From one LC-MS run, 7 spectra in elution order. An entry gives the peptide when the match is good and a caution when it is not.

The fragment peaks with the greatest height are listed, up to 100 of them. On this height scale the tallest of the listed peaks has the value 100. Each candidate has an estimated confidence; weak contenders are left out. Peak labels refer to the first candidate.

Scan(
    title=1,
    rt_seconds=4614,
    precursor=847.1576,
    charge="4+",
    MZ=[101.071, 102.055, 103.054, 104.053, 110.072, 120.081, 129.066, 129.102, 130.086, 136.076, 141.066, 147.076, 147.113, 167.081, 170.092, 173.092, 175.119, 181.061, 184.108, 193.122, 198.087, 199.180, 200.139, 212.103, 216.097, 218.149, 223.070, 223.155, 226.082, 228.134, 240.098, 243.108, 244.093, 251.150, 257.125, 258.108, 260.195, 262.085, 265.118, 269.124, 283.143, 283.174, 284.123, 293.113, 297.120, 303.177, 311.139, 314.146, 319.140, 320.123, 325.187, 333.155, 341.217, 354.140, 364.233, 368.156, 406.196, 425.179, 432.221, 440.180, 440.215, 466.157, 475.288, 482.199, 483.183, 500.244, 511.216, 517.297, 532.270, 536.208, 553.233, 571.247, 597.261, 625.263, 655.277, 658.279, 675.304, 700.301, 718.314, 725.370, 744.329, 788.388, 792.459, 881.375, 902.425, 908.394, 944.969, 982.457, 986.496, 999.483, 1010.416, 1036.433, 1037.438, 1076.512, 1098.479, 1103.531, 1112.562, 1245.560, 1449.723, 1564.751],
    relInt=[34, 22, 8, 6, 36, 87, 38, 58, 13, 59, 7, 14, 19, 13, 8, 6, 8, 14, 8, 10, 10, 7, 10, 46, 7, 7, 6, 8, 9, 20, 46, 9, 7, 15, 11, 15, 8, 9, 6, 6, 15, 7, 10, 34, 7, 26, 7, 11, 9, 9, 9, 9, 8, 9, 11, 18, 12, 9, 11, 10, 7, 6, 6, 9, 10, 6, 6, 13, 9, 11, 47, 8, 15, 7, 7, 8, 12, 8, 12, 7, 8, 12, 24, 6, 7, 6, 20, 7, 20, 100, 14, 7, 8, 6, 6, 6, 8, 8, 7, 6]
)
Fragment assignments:
- y1, 147.11
- y2, 260.20
- y4, 475.29
- y7, 792.46
- y12, 1449.72
- y12^2, 725.37
- y13, 1564.75
- y16^2, 944.97
- b2, 258.11
- b5, 571.25
- b6, 718.31
- b7, 881.38
- b8, 1010.42
- y1-H2O, 129.10
- y1-NH3, 130.09
- b2-H2O, 240.10
- b3-H2O, 368.16
- b4-H2O, 482.20
- b4-NH3, 483.18
- b5-H2O, 553.23
- b6-H2O, 700.30
- a1, 102.06
- internal QNA, 314.15
- internal N[+0.9840]GF, 320.12
- internal PNL, 325.19
- internal NAF, 333.16
- internal ILN, 341.22
- internal YEI, 406.20
- internal FYE, 440.18
- internal PNLN[+0.9840], 440.22
- internal AFYE, 511.22
- immonium Q, 101.07
- immonium M, 104.05
- immonium F, 120.08
- immonium Y, 136.08
Sequences that fit:
1) EQQNAFYEILNM[+15.9949]PNLN[+0.9840]EEQRN[+0.9840]GFIQSLK, 70%
2) EQQNAFYEILNM[+15.9949]PN[+0.9840]LNEEQRN[+0.9840]GFIQSLK, 15%
3) something unlisted, 15%
The doubt is over which residue is modified.

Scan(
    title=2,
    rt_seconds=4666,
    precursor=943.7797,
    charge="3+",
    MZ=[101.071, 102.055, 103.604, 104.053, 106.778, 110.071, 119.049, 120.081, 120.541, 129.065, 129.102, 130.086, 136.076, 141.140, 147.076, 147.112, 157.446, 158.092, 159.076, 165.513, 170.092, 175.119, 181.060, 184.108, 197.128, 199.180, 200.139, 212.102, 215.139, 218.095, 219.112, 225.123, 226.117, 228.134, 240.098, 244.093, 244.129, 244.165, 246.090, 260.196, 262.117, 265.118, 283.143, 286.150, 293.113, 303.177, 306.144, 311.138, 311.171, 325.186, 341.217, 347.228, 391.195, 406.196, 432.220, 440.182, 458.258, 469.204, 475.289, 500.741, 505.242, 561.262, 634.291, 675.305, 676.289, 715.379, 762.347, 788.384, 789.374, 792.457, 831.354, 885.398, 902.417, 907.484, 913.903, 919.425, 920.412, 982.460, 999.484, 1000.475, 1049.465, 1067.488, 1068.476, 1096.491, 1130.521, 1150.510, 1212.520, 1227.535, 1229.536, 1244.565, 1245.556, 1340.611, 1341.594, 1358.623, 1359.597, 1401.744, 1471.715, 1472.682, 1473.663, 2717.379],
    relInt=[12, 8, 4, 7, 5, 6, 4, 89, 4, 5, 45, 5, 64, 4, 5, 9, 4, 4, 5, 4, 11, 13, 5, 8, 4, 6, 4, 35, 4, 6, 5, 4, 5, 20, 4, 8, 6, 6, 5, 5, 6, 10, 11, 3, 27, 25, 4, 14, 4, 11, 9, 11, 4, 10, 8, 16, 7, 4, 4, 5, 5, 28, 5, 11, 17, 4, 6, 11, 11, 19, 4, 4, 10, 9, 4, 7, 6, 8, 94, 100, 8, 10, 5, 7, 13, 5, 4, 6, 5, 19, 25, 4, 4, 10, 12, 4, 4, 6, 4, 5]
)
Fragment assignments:
- y1, 175.12
- y2, 303.18
- y3, 432.22
- y4, 561.26
- y5, 675.31
- y6, 788.38
- y7, 902.42
- y8, 999.48
- y9, 1130.52
- y10, 1244.57
- b2, 262.12
- b4, 505.24
- b5, 634.29
- b6, 762.35
- b8, 920.41
- b9, 1067.49
- b11, 1359.60
- b12, 1472.68
- y1-NH3, 158.09
- y2-NH3, 286.15
- y7-NH3, 885.40
- y8-NH3, 982.46
- y10-NH3, 1227.54
- y11-NH3, 1340.61
- b7-H2O, 831.35
- b9-H2O, 1049.47
- b10-H2O, 1212.52
- b11-H2O, 1341.59
- internal SA, 159.08
- internal PN-CO, 184.11
- internal LN-CO, 200.14
- internal PN, 212.10
- internal NM-CO, 218.10
- internal AF, 219.11
- internal LN, 228.13
- internal NE, 244.09
- internal KD, 244.13
- internal NM, 246.09
- internal YE-CO, 265.12
- internal FY-CO, 283.14
- internal YE, 293.11
- internal SAF, 306.14
- internal FY, 311.14
- internal PNL, 325.19
- internal ILN, 341.22
- internal YEI, 406.20
- internal FYE, 440.18
- immonium Q, 101.07
- immonium E, 102.06
- immonium M, 104.05
- immonium F, 120.08
- immonium Y, 136.08
Sequences that fit:
1) FNKDQ[+0.9840]QSAFYEILNMPNLNEEQR, 80%
2) FNKDQQ[+0.9840]SAFYEILNMPNLNEEQR, 15%
3) FN[+0.9840]KDQQSAFYEILNMPNLNEEQR, 5%
The doubt is over which residue is modified.

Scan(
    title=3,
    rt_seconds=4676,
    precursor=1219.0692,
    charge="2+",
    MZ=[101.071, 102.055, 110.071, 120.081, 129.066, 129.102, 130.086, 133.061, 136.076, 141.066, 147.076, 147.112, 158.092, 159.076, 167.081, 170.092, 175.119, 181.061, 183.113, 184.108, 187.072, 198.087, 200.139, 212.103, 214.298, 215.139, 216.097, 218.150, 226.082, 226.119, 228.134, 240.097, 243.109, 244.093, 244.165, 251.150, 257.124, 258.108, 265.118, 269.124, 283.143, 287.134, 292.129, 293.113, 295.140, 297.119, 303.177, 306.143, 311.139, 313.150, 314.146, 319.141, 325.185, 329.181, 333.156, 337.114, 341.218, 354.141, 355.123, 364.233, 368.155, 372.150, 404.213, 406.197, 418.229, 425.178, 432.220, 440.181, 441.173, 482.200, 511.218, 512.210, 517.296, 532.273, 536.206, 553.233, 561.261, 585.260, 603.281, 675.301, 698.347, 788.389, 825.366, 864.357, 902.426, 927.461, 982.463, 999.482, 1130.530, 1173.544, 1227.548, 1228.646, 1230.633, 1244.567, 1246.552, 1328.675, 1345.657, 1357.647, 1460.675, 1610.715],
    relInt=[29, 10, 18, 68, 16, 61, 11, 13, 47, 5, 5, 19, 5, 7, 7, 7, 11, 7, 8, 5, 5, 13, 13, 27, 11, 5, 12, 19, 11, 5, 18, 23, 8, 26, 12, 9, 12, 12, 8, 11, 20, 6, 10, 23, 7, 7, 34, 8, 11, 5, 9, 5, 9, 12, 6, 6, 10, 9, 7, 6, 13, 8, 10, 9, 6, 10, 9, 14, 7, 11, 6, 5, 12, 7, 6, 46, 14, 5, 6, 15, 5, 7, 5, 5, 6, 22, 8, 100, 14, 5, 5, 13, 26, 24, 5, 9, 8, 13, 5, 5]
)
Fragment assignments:
- y1, 175.12
- y2, 303.18
- y3, 432.22
- y4, 561.26
- y5, 675.30
- y6, 788.39
- y7, 902.43
- y8, 999.48
- b2, 244.09
- b3, 372.15
- b4, 441.17
- b5, 512.21
- y1-NH3, 158.09
- y8-NH3, 982.46
- b2-H2O, 226.08
- b3-H2O, 354.14
- b3-NH3, 355.12
- a2, 216.10
- internal QS[-18.0106]A, 269.12
- internal PNL, 325.19
- internal ILN, 341.22
- internal YEI, 406.20
- internal FYE, 440.18
- internal AFYE, 511.22
- immonium Q, 101.07
- immonium E, 102.06
- immonium F, 120.08
- immonium Y, 136.08
Sequences that fit:
1) DQQS[-18.0106]AFYEILNM[+15.9949]PNLNEEQR, 45%
2) DQQSAFYE[-18.0106]ILNM[+15.9949]PNLNEEQR, 30%
3) something unlisted, 25%
The doubt is over which residue is modified.

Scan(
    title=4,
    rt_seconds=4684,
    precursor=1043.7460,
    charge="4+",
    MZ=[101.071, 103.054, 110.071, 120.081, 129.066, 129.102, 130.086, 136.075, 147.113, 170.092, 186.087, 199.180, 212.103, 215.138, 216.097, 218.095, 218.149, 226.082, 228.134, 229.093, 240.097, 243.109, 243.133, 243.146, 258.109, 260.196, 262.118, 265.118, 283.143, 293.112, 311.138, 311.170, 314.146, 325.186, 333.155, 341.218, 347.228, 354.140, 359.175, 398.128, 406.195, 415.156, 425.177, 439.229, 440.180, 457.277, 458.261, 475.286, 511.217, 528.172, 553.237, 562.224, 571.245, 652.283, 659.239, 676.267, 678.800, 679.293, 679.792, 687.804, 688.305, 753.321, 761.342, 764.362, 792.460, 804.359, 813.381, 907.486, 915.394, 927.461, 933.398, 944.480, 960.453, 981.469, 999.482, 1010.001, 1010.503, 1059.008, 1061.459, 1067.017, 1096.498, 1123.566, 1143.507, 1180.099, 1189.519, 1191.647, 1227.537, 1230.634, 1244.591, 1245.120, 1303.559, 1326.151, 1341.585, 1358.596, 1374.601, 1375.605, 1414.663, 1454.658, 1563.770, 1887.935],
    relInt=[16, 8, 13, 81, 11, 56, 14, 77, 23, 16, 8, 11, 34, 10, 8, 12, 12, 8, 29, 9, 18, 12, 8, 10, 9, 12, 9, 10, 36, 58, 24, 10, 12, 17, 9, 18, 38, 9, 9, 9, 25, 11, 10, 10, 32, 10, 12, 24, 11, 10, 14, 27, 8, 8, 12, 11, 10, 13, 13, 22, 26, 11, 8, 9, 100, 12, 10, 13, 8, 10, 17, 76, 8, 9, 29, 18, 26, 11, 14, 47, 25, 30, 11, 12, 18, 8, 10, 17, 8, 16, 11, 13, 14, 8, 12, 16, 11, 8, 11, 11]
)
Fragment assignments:
- y1, 147.11
- y2, 260.20
- y3, 347.23
- y4, 475.29
- y7, 792.46
- y8, 907.49
- y10, 1191.65
- y13, 1563.77
- y16, 1887.94
- y16^2, 944.48
- y17^2, 1010.00
- y18^2, 1067.02
- y19^2, 1123.57
- y20^2, 1180.10
- y22^2, 1326.15
- b4, 415.16
- b5, 562.22
- b6, 676.27
- b7, 804.36
- b8, 933.40
- b9, 1061.46
- b10, 1189.52
- b11, 1303.56
- b11^2, 652.28
- b12, 1374.60
- b12^2, 687.80
- b13^2, 761.34
- y1-H2O, 129.10
- y1-NH3, 130.09
- y4-H2O, 457.28
- y4-NH3, 458.26
- b4-NH3, 398.13
- b6-NH3, 659.24
- b8-H2O, 915.39
- b12-H2O^2, 678.80
- b12-NH3^2, 679.29
- internal NA, 186.09
- internal PN, 212.10
- internal EI-CO, 215.14
- internal QS, 216.10
- internal LN, 228.13
- internal NN, 229.09
- internal EQ-H2O, 240.10
- internal QN, 243.11
- internal EI, 243.13
- internal NK, 243.15
- internal EQ, 258.11
- internal NF, 262.12
- internal YE-CO, 265.12
- internal FY-CO, 283.14
- internal YE, 293.11
- internal FY, 311.14
- internal QNA, 314.15
- internal PNL, 325.19
- internal NAF, 333.16
- internal ILN, 341.22
- internal LNM, 359.18
- internal YEI, 406.20
- internal PNLN, 439.23
- internal FYE, 440.18
- internal AFYE, 511.22
- immonium Q, 101.07
- immonium F, 120.08
- immonium Y, 136.08
- b12-NH3^2 iso1, 679.79
- b12^2 iso1, 688.31
- y17^2 iso1, 1010.50
- b12 iso1, 1375.61
Sequences that fit:
1) ADNNFNKEQQNAFYEILNMPNLNEEQRN[+0.9840]GFIQSLK, 95%

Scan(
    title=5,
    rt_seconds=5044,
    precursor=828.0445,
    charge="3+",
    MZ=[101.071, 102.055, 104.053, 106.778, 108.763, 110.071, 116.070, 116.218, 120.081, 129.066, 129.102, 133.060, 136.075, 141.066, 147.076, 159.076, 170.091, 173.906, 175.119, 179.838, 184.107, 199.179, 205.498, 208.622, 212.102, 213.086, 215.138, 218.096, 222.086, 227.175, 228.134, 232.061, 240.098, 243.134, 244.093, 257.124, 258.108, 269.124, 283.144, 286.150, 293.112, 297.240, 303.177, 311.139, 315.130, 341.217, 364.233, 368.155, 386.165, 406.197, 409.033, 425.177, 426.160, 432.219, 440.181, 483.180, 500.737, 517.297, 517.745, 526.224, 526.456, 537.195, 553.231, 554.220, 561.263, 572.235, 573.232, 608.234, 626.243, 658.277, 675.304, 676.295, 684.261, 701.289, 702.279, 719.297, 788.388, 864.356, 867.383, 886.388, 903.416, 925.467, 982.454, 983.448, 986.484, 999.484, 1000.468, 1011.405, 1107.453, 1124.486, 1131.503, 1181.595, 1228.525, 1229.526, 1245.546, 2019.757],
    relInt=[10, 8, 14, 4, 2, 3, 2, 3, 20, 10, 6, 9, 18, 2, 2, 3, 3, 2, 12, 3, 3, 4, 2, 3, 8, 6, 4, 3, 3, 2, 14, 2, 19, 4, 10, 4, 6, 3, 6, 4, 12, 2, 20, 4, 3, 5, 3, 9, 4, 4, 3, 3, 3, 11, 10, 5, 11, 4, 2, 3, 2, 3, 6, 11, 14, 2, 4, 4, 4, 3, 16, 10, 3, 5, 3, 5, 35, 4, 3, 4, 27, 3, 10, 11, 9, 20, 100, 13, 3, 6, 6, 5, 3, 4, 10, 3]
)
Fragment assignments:
- y1, 175.12
- y2, 303.18
- y3, 432.22
- y4, 561.26
- y5, 675.30
- y6, 788.39
- y7, 903.42
- y8, 1000.47
- y8^2, 500.74
- y9, 1131.50
- y10, 1245.55
- b2, 258.11
- b3, 386.17
- b5, 572.24
- b6, 719.30
- b8, 1011.41
- b9, 1124.49
- y2-NH3, 286.15
- y5-NH3, 658.28
- y7-NH3, 886.39
- y8-H2O, 982.45
- y8-NH3, 983.45
- y10-NH3, 1228.53
- b2-H2O, 240.10
- b3-H2O, 368.16
- b4-H2O, 483.18
- b5-H2O, 554.22
- b6-H2O, 701.29
- b7-H2O, 864.36
- b9-NH3, 1107.45
- a1, 102.06
- internal IL-CO, 199.18
- internal PN[+0.9840], 213.09
- internal EI-CO, 215.14
- internal IL, 227.18
- internal LN, 228.13
- internal EI, 243.13
- internal QN[+0.9840], 244.09
- internal QQ, 257.12
- internal FY-CO, 283.14
- internal YE, 293.11
- internal FY, 311.14
- internal QN[+0.9840]A, 315.13
- internal ILN, 341.22
- internal YEI, 406.20
- internal FYE, 440.18
- immonium Q, 101.07
- immonium M, 104.05
- immonium F, 120.08
- immonium Y, 136.08
- y10-NH3 iso1, 1229.53
Sequences that fit:
1) EQQN[+0.9840]AFYEILNMPN[+0.9840]LNEEQR, 98%

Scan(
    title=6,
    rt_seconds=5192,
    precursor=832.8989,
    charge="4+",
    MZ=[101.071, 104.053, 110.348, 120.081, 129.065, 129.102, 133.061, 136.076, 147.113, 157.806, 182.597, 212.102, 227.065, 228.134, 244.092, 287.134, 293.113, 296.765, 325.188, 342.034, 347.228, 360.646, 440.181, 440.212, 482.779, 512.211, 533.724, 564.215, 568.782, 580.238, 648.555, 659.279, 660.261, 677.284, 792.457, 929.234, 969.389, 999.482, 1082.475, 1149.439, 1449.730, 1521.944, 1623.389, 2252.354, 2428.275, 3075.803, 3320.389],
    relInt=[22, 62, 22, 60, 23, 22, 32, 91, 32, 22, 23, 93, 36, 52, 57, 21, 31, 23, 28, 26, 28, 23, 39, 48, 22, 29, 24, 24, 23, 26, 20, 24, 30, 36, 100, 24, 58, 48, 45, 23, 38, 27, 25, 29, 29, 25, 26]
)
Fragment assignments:
- y1, 147.11
- y3, 347.23
- y7, 792.46
- y12, 1449.73
- b2, 244.09
- b6, 677.28
- b8, 969.39
- b9, 1082.48
- y1-H2O, 129.10
- b2-NH3, 227.07
- b5-H2O, 512.21
- b6-H2O, 659.28
- b6-NH3, 660.26
- internal PN, 212.10
- internal LN, 228.13
- internal QSA, 287.13
- internal YE, 293.11
- internal PNL, 325.19
- internal FYE, 440.18
- internal PNLN[+0.9840], 440.21
- immonium Q, 101.07
- immonium M, 104.05
- immonium F, 120.08
- immonium Y, 136.08
Sequences that fit:
1) DQQSAFYEILNMPNLN[+0.9840]EEQRN[+0.9840]GFIQSLK, 30%
2) DQQSAFYEILN[+0.9840]MPNLNEEQRN[+0.9840]GFIQSLK, 20%
3) DQQSAFYEILNMPN[+0.9840]LNEEQRN[+0.9840]GFIQSLK, 20%
4) something unlisted, 30%
The doubt is over which residue is modified.

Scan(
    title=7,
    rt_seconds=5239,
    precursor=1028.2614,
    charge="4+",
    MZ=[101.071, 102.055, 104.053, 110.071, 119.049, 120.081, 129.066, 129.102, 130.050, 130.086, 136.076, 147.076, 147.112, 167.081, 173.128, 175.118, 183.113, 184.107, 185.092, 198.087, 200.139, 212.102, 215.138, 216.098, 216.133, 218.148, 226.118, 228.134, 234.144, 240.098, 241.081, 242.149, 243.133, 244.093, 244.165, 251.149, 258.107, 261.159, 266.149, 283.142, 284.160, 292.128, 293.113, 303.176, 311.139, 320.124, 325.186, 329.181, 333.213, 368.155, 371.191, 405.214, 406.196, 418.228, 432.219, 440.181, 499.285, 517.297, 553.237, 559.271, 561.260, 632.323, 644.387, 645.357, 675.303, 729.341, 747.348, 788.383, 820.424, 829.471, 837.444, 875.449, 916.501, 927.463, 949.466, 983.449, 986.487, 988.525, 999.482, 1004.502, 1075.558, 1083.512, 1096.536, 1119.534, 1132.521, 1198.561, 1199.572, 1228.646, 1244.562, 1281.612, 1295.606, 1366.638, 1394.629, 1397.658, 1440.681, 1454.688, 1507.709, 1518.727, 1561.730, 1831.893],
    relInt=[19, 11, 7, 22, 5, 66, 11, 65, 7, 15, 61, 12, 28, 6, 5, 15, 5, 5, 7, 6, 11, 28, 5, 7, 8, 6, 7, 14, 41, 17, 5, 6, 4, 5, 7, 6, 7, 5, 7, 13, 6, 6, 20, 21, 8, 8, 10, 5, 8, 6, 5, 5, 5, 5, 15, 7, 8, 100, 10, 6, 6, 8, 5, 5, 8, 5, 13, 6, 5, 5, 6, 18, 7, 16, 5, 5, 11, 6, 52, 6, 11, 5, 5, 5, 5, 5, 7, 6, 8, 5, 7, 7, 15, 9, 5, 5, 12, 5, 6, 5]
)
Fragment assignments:
- y1, 147.11
- y2, 234.14
- y3, 333.21
- y5, 517.30
- y6, 632.32
- y7, 747.35
- y8, 875.45
- y9, 988.53
- y10, 1075.56
- b2, 258.11
- b21^2, 1295.61
- b23^2, 1397.66
- b26^2, 1561.73
- y1-H2O, 129.10
- y1-NH3, 130.09
- y2-H2O, 216.13
- y5-H2O, 499.29
- y7-H2O, 729.34
- b2-H2O, 240.10
- b2-NH3, 241.08
- b3-H2O, 368.16
- b5-H2O, 553.24
- a1, 102.06
- internal PS-H2O, 167.08
- internal PN-CO, 184.11
- internal PS, 185.09
- internal QS-H2O, 198.09
- internal NL-CO, 200.14
- internal PN, 212.10
- internal LT, 215.14
- internal QS, 216.10
- internal NL, 228.13
- internal IQ, 242.15
- internal LH, 251.15
- internal FI, 261.16
- internal PSV-H2O, 266.15
- internal FY-CO, 283.14
- internal PSV, 284.16
- internal FY, 311.14
- internal LPN, 325.19
- internal NLT, 329.18
- internal PSVS, 371.19
- internal NGFI, 432.22
- immonium Q, 101.07
- immonium H, 110.07
- immonium F, 120.08
- immonium Y, 136.08
Sequences that fit:
1) EQQNAFYEILHLPNLTEEQRNGFIQSLKDDPSVSK and a sodium ion in place of a proton (+21.982 Da), position not fixed by the fragments, 40%
2) something unlisted, 60%

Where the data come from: This sample is of Mus musculus origin. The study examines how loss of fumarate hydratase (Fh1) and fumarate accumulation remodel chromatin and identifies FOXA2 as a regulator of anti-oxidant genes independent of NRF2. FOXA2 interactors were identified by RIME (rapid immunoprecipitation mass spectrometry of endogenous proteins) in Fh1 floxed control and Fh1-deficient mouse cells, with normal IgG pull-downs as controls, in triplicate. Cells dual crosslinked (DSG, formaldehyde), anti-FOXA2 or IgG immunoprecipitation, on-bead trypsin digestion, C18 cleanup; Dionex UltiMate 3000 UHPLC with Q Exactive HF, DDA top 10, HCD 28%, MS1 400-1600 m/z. Enzyme: trypsin. The spectra come from Q Exactive HF, and fragmentation was by HCD.